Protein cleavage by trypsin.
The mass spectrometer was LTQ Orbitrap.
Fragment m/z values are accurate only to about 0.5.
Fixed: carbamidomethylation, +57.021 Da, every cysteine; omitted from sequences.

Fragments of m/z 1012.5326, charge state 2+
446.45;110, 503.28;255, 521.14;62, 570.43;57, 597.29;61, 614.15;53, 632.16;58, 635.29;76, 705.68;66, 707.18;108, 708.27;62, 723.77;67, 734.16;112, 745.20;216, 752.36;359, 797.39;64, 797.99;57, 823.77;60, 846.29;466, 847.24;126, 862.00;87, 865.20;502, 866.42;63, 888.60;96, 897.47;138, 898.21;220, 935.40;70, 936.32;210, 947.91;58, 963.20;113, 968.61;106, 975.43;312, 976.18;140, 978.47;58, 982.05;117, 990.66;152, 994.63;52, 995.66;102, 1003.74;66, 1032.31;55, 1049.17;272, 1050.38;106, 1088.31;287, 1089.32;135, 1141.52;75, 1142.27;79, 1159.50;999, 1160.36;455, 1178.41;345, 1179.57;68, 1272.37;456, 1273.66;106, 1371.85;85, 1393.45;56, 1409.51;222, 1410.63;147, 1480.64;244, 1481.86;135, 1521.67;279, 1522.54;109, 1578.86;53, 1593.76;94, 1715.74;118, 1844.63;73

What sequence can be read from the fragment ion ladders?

In neutral form, the 2+ precursor at m/z 1012.5326 has a mass of 2023.051 Da.

y ladder as read from the C-terminus, with water plus a proton (19.018) as the base:
y? 503.28: +484.26 = a gap, not read here
y? 632.16: +128.88 = E
y? 745.20: +113.04 = L/I
y? 846.29: +101.09 = T
y? 975.43: +129.14 = E
y? 1088.31: +112.88 = L/I
y? 1159.50: +71.19 = A
y? 1272.37: +112.87 = L/I
y? 1409.51: +137.14 = H
y? 1480.64: +71.13 = A
y? 1593.76: +113.12 = L/I
Taking the last y ion from MH+ leaves 430.30 = a gap, not read here

b ladder (N-terminus first), start = proton (1.007):
b? 752.36: +751.35 = a gap, not read here
b? 865.20: +112.84 = L/I
b? 936.32: +71.12 = A
b? 1049.17: +112.85 = L/I
b? 1178.41: +129.24 = E
b? 1521.67: +343.26 = a gap, not read here
b? 1578.86: +57.19 = G
b? 1715.74: +136.88 = H
What remains between the final b ion and the whole peptide (MH+, less water)? 290.31 = a gap, not read here

These steps get as far as <430.30>LAHLALETLEGH<290.31>, leaving the gaps open. Read L as L or I.

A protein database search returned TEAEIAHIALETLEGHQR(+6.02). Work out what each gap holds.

The gap of 430.30 is TEAE, calculated 430.170.
The gap of 290.31 is QR(+6.02), calculated 290.180.
Peptide mass: 2023.043 Da (calculated).

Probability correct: 0.99
Assigned peaks: 503.28 = y4; 597.29 = b6-H2O; 614.15 = y5-H2O; 632.16 = y5; 734.16 = b7-H2O; 745.20 = y6; 752.36 = b7; 797.39 = y14 2+; 846.29 = y7; 862.00 = y15 2+; 865.20 = b8; 888.60 = y16-H2O 2+; 897.47 = y16 2+; 936.32 = b9; 975.43 = y8; 1049.17 = b10; 1088.31 = y9; 1089.32 = y9 isotope; 1141.52 = y10-H2O; 1159.50 = y10; 1160.36 = y10 isotope; 1178.41 = b11; 1179.57 = b11 isotope; 1272.37 = y11; 1409.51 = y12; 1410.63 = y12 isotope; 1480.64 = y13; 1521.67 = b14; 1522.54 = b14 isotope; 1578.86 = b15; 1593.76 = y14; 1715.74 = b16